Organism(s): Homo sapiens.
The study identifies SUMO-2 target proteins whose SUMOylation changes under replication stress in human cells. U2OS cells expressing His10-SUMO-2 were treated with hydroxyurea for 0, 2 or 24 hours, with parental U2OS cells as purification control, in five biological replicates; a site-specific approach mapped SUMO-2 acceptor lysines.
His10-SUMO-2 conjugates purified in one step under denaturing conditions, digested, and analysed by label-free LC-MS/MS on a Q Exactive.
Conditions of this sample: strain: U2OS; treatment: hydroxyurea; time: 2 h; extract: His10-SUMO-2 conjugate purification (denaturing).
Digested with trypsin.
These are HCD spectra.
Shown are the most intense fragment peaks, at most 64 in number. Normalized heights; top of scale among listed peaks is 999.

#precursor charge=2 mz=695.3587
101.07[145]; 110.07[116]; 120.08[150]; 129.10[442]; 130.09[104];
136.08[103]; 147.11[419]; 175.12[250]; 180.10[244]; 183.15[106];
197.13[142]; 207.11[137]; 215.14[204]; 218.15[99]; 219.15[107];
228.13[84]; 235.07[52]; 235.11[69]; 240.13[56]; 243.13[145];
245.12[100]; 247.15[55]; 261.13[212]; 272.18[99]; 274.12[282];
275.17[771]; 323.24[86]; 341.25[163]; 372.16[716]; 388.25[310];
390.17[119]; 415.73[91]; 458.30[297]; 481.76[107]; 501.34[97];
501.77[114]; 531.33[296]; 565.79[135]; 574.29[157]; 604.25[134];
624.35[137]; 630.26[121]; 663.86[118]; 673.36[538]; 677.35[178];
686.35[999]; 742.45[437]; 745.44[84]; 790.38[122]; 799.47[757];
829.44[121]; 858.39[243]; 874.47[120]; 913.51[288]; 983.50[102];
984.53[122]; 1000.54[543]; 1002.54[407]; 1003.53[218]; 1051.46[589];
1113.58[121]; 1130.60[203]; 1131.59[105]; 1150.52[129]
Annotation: 129.10 [y1-H2O] | 130.09 [y1-NH3] | 147.11 [y1] | 215.14 [a2] | 218.15 [y2] | 235.07 [internal M(ox)S] | 243.13 [b2] | 261.13 [internal LM(ox)] | 275.17 [y3] | 372.16 [b3-H2O] | 388.25 [y4] | 390.17 [b3] | 501.34 [y5] | 574.29 [y12++] | 630.26 [b6-H2O] | 686.35 [precursor-H2O++] | 742.45 [y8] | 799.47 [y9] | 913.51 [y10] | 1000.54 [y11]
Leading candidate: ELM(ox)SNGPGSIIGAK
How sure: 0.99
Mods: oxidation on M3 | Elemental formula: C58H100N16O21S | Monoisotopic mass: 1388.6970 Da | Error: +4.2 ppm | Organism: Homo sapiens | Neutral mass: 1388.703 Da